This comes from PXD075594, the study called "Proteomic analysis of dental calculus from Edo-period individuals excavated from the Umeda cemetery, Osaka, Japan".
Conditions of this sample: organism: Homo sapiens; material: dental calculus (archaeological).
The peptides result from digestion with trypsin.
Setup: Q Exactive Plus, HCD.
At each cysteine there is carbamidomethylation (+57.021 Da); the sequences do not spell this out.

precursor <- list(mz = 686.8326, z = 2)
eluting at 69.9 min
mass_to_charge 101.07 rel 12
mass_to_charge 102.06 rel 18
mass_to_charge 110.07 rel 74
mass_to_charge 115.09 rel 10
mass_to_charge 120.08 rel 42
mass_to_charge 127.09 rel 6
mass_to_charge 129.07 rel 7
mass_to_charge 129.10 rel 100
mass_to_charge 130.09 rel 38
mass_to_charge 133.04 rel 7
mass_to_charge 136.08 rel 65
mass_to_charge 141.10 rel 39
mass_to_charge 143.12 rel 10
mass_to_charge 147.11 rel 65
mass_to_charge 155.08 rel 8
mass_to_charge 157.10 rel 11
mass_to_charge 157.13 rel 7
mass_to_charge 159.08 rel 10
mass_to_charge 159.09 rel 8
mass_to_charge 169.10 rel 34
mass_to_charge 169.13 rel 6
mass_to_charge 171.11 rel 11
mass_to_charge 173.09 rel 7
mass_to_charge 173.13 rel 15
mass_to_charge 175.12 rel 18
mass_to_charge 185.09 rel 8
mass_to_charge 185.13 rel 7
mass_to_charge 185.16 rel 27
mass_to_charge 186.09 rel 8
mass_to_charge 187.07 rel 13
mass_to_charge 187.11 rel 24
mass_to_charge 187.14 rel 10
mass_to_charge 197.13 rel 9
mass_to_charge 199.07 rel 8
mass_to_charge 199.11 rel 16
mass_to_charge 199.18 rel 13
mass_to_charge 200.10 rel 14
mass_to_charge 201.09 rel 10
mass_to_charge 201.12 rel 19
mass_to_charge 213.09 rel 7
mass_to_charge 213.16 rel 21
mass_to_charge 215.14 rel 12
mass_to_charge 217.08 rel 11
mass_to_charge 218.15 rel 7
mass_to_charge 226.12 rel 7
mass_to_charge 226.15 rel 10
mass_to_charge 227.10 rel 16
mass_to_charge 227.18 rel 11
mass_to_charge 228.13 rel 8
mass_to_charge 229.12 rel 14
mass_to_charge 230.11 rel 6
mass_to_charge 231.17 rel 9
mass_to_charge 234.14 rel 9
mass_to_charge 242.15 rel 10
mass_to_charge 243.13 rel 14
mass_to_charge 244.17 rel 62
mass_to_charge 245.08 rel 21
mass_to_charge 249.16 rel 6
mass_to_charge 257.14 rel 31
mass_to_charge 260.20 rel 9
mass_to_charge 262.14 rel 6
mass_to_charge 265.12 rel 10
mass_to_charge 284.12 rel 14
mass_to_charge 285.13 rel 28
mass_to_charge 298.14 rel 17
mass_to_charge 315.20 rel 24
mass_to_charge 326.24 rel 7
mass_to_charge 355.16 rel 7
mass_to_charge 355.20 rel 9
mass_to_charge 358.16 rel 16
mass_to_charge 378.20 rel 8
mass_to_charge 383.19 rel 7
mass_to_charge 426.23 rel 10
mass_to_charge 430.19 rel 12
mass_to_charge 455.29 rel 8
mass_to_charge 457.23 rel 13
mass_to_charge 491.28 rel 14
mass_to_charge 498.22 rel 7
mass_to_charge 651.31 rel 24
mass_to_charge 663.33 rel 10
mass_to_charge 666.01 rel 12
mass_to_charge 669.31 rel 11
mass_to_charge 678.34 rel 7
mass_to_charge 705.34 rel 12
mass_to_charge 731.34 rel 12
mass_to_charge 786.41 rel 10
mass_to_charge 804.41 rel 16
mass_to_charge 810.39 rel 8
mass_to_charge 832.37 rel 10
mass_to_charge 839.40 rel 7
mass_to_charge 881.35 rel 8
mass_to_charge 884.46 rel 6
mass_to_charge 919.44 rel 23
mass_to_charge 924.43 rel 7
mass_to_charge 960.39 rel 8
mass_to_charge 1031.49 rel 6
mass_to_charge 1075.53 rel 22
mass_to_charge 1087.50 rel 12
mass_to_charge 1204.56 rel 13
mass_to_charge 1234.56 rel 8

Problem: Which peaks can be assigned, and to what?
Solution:
mz,ion
147.11,y1 +K
244.17,y2 +P
315.20,y3 +A
705.34,y6 +CMV
804.41,y7 +V
919.44,y8 +D
1075.53,y10 +GV
1204.56,y11 +E
651.31,y12²⁺ +P
169.10,b2 +AP
298.14,b3 +E
355.16,b4 +G
129.10,y1-H2O
130.09,y1-NH3
226.15,y2-H2O
141.10,a2
284.12,int. PEG
383.19,int. PEGV
102.06,immonium E
133.04,immonium C(cam)

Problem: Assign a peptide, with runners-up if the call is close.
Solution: APEGVDVCMVAPK (99%)

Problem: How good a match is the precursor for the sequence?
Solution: Computed m/z 686.8336, giving -1.5 ppm error.

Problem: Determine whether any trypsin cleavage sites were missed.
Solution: None were missed.